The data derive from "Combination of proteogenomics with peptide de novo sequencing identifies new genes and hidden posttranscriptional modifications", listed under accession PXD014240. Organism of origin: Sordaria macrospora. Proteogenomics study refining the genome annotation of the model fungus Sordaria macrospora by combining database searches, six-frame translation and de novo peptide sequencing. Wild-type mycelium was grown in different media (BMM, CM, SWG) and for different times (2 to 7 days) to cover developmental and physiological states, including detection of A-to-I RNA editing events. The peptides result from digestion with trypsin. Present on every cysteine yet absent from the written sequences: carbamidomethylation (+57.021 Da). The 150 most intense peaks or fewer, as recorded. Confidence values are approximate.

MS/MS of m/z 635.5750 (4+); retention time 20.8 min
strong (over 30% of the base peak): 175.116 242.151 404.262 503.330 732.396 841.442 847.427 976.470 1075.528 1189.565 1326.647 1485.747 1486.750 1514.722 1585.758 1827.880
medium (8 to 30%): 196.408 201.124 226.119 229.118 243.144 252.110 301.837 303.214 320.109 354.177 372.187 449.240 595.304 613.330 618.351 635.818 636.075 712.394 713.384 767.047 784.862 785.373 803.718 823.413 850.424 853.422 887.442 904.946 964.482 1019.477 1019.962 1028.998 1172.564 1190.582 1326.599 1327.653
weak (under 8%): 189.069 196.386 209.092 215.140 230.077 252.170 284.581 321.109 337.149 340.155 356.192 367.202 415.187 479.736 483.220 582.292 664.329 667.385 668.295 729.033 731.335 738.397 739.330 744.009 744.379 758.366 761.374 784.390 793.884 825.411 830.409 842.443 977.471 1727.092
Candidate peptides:
1) LQNKEVELASTHNVEDNDVTKR	very strong
Modifications: none; Molecular formula: C105H175N33O40; Calculated monoisotopic mass: 2538.2674 Da; Mass error: +1.4 ppm; Cleavages seen: 18 of 21; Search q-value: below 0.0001; Protein match: Tetratricopeptide SHNi-TPR domain-containing protein (SMACR_07816, A0A8S8ZRA2); Protein positions: 359-380; Neutral mass: 2538.271 Da; Stretches of unproven order: L1-Q2, K4-E5, S10-T11
Annotated peaks:
404.26  y3
1585.76  y14
841.44  b7
976.47  y8
732.40  y6
503.33  y4
1514.72  y13
1326.65  y11
175.12  y1
1827.88  y16
242.15  b2
1075.53  y9
847.43  y7
1189.57  y10
618.35  y5
613.33  b5
1172.56  y10-NH3
243.14  internal-NK
712.39  b6
372.19  internal-NKE
252.11  internal-HN
229.12  internal-EV
784.86  y14-NH3++
595.30  y10++
201.12  internal-VT
303.21  y2
354.18  internal-NKE-H2O
1327.65  y11 iso1
830.41  y7-NH3
479.74  y8-H2O++
356.19  b3
252.17  y4++
230.08  internal-DN
842.44  b7 iso1
977.47  y8 iso1